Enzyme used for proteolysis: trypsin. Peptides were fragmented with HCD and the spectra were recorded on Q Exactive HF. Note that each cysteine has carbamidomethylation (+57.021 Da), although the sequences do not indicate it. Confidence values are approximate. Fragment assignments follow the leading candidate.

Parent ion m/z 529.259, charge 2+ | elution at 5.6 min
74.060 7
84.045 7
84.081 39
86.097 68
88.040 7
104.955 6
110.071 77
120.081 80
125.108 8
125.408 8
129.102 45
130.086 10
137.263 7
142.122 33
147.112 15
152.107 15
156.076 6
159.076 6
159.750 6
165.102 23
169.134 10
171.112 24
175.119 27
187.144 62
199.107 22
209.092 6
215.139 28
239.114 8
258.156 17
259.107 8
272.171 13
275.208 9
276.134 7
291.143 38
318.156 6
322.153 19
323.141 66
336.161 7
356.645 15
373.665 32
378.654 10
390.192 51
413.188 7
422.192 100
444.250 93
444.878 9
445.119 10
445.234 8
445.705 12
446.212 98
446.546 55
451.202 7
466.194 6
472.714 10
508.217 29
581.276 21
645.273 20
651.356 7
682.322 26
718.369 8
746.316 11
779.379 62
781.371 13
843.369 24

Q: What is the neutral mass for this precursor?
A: 1056.503 Da, calculated as (m/z − 1.00728) × 2.

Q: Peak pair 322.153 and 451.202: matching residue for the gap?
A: Peak-to-peak difference 129.049; matches glutamate (E), residue mass 129.043.

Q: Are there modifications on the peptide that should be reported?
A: Yes, as follows: oxidation on M8.

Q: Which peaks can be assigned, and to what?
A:
422.192 → y7++
110.071 → immonium H
86.097 → immonium L/I
323.141 → y5++
779.379 → y7-CH4SO+
187.144 → a2+
390.192 → y7-CH4SO++
291.143 → y5-CH4SO++
373.665 → y6++
508.217 → y4+
215.139 → b2+
175.119 → y1+
682.322 → y6-CH4SO+
843.369 → y7+
581.276 → y5-CH4SO+
645.273 → y5+
322.153 → y2+
258.156 → y2-CH4SO+
746.316 → y6+
472.714 → y8++
413.188 → y7-H2O++
74.060 → immonium T
451.202 → y3+
84.045 → immonium E-H2O

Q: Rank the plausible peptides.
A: LTPTHGEM[+15.9949]R
Conf.: 99%
Runners-up: none

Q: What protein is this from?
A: ATP-binding cassette sub-family F member 1 (ABCF1, Q8NE71), residues 675 to 683.

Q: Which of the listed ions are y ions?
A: y1, y2, y3, y4, y5, y6, y7 and y8.

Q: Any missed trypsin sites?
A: It has none.

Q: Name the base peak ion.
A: You are looking at y7++ at m/z 422.192, which corresponds to the last 7 residues (PTHGEMR), charge 2+.